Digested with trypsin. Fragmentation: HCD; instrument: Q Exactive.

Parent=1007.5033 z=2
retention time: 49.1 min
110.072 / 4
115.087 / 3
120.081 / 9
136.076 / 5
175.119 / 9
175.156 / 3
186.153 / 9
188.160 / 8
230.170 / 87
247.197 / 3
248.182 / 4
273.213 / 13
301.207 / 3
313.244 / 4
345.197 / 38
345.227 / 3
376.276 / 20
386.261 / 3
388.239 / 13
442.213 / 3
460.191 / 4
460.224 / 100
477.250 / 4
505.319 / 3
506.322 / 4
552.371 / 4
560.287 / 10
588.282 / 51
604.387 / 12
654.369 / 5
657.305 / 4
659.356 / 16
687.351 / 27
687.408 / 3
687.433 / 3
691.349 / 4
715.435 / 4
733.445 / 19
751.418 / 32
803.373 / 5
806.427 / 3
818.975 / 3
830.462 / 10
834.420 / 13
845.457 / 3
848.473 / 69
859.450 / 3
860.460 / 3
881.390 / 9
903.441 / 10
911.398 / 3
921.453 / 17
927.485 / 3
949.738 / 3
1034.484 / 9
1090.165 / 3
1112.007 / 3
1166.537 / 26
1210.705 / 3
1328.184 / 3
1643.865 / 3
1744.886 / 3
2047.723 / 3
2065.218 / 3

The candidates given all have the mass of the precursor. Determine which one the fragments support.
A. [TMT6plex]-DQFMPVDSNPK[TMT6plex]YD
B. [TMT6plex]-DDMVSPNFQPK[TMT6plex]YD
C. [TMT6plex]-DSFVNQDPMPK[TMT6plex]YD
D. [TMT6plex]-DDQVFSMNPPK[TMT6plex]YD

D fits best.

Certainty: 0.99
Fragment annotation: b2 (460.224) | whole tag (230.170) | y5 (848.473) | b3 (588.282) | b1 (345.197) | y4 (751.418) | b4 (687.351) | b8 (1166.537) | b6 (921.453) | a4 (659.356) | b5 (834.420) | y5-H2O (830.462) | a3 (560.287) | b6-H2O (903.441) | F immonium (120.081) | b7-H2O (1034.484) | y3 (654.369) | Y immonium (136.076) | int. PPK[TMT6plex] (552.371) | int. PPK[TMT6plex]Y (715.435) | b11²⁺ (859.450) | a5 (806.427) | b2-H2O (442.213)